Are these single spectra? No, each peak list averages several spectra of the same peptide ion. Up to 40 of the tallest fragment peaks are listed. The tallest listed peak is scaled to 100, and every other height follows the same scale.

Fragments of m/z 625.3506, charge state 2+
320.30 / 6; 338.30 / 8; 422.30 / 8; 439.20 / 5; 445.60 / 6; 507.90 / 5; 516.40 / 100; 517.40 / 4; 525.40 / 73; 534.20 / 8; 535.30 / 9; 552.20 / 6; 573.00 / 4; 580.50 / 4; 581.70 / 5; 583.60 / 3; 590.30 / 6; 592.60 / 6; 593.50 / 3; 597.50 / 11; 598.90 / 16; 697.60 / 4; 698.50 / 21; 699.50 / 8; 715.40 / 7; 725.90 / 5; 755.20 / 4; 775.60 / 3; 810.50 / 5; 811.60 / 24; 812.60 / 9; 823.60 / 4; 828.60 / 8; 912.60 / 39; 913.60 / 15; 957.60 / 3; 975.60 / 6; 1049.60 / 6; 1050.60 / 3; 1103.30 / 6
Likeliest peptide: SLHTLYLFQK [secure, 99%]
PTMs: none | Molecular formula: C60H92N14O15 | Monoisotopic mass: 1248.6867 Da | Share of listed intensity explained: 76% | Cleavages seen: 7 of 9 | Protein match: Hsp70 nucleotide exchange factor fes1 (fes1, O43030) | Location: 239-248
Identified fragments:
mz,ion
422.30,y3
535.30,y4
698.50,y5
811.60,y6
912.60,y7
1049.60,y8
525.40,y8²⁺
338.30,b3
439.20,b4
715.40,b6
828.60,b7
975.60,b8
516.40,y8-H2O²⁺
320.30,b3-H2O
810.50,b7-H2O
957.60,b8-H2O
699.50,y5 isotope
812.60,y6 isotope
913.60,y7 isotope
1050.60,y8 isotope

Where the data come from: Sample from Schizosaccharomyces pombe. Fragmentation method: CID. Fragments were measured at unit resolution, so match them within 0.5 m/z.